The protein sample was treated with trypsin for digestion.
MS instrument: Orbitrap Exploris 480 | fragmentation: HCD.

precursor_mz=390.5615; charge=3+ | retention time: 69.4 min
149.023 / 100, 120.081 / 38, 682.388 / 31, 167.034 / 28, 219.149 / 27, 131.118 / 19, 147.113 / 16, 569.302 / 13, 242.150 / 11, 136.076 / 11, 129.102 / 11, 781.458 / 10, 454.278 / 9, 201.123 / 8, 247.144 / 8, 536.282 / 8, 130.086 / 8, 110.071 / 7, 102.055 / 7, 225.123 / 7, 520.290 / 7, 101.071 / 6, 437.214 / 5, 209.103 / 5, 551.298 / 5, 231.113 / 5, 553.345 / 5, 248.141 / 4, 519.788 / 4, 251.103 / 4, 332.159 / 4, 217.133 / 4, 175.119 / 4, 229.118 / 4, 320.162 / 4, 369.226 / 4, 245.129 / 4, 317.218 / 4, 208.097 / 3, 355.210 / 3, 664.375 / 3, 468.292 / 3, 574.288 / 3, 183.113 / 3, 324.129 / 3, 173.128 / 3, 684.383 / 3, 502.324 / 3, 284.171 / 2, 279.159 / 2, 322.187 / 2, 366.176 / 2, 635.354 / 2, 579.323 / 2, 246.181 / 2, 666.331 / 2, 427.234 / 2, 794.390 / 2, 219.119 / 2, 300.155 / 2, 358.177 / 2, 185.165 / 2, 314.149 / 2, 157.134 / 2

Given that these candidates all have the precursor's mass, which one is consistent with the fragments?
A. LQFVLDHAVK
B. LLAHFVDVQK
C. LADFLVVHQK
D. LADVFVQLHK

Select A (LQFVLDHAVK).

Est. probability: 0.99
Fragment ions:
y1 +K	147.113
y2 +V	246.181
y3 +A	317.218
y4 +H	454.278
y5 +D	569.302
y6 +L	682.388
y7 +V	781.458
b2 +LQ	242.150
b7²⁺	427.234
y1-H2O	129.102
y1-NH3	130.086
y5-H2O	551.298
y6-H2O	664.375
y9-H2O²⁺	519.788
b2-NH3	225.123
DHA internal	324.129
LDH internal	366.176
LDHA internal	437.214
immonium Q	101.071
immonium H	110.071
immonium F	120.081